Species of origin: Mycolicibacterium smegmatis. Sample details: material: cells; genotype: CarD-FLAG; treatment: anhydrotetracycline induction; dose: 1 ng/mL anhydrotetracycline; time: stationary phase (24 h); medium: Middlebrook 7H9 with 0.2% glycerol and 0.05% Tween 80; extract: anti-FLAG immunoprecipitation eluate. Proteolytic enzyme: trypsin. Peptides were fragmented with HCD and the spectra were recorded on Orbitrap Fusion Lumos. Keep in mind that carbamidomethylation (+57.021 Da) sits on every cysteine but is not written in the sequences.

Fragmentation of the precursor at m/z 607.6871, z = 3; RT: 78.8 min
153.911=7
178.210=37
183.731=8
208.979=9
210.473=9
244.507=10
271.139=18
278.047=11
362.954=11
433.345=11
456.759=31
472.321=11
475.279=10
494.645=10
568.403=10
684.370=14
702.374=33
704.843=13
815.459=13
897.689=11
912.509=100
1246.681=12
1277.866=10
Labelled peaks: 912.509 y8, 702.374 y6, 456.759 y8++, 271.139 b3, 684.370 y6-H2O, 815.459 y7, 472.321 y4
Best candidate: AAQLGIELLPLDDLLAR, 90%
Modifications: none | Calculated monoisotopic mass: 1820.0407 Da | Error: -0.7 ppm | Backbone bonds with an ion: 5 of 16 | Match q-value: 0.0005 | Protein match: D-3-phosphoglycerate dehydrogenase (serA, I7FJ29) | Protein positions: 179-195 | Taxon: Mycolicibacterium smegmatis | Observed mass: 1820.039 Da | Residues the ladder does not order: A1-Q3, L4-L9, L14-R17